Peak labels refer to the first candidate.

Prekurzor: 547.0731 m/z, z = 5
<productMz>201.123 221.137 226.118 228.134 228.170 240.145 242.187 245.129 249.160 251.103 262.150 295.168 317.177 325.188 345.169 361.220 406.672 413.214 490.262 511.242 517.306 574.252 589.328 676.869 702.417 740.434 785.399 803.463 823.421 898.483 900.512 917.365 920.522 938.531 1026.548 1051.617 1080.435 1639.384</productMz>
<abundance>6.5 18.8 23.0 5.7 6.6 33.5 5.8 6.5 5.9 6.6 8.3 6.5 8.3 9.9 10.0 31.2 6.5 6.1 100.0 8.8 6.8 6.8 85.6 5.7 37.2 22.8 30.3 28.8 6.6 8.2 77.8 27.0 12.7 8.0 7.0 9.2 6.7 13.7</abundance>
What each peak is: 413.214 is y3; 785.399 is y6; 898.483 is y7; 1026.548 is y8; 676.869 is y11^2; 345.169 is b2; 917.365 is b7; 1080.435 is b8; 317.177 is a2
Proposed sequence: [Carbamidomethyl]-RMPC[Carbamidomethyl]AEDYLSVVLNQLC[Carbamidomethyl]VLHEK
Confidence in the match: 0.30
Neutral mass: 2730.329 Da

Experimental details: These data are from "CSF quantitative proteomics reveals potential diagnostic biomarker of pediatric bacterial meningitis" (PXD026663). Biological source: Homo sapiens. Conditions of this sample: material: cerebrospinal fluid. The digestion used trypsin. Recorded on Q Exactive. The peak lists were processed by MaxQuant, which moves fragments of known charge to their 1+ m/z.